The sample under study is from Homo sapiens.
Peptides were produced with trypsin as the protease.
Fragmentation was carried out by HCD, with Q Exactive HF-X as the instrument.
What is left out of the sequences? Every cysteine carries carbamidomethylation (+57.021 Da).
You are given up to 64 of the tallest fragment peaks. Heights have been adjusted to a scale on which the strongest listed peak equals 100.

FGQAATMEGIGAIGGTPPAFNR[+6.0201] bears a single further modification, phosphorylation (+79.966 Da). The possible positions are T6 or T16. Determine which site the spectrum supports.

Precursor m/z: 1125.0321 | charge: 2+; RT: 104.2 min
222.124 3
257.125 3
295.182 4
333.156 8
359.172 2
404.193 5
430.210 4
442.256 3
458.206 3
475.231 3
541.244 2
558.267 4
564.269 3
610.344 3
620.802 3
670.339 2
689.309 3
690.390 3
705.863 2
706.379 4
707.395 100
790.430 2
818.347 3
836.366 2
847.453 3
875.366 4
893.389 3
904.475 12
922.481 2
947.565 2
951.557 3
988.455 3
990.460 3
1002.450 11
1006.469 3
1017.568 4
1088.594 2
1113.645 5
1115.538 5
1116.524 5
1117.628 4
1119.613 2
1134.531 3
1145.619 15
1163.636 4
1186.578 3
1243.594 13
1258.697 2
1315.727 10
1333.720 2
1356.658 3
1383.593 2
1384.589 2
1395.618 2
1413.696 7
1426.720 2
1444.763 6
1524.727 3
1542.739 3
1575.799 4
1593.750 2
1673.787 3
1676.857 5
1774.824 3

Modification site T16, peptide FGQAATMEGIGAIGGT[+79.9663]PPAFNR[+6.0201]. Placement on T16 fits y9 at 1002.450, y12 at 1243.594 and y14 at 1413.696; placement on T6 does not.

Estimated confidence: 0.99
Matched peaks: {"257.125": "internal-GQA", "295.182": "y2", "333.156": "b3", "404.193": "b4", "430.210": "internal-PAFN", "442.256": "y3", "458.206": "b5-NH3", "475.231": "b5", "558.267": "b6-H2O", "610.344": "y5", "670.339": "y13-NH3++", "689.309": "b7-H2O", "707.395": "y6", "790.430": "y7-H3PO4", "818.347": "b8-H2O", "836.366": "b8", "847.453": "y8-H3PO4", "875.366": "b9-H2O", "893.389": "b9", "904.475": "y9-H3PO4", "988.455": "b10-H2O", "1002.450": "y9", "1006.469": "b10", "1017.568": "y10-H3PO4", "1088.594": "y11-H3PO4", "1115.538": "y10", "1116.524": "p-NH3++", "1134.531": "b12", "1145.619": "y12-H3PO4", "1186.578": "y11", "1243.594": "y12", "1258.697": "y13-H3PO4", "1315.727": "y14-H3PO4", "1356.658": "y13", "1413.696": "y14", "1444.763": "y15-H3PO4", "1524.727": "y15-H2O", "1542.739": "y15", "1575.799": "y16-H3PO4", "1673.787": "y16", "1676.857": "y17-H3PO4", "1774.824": "y17"}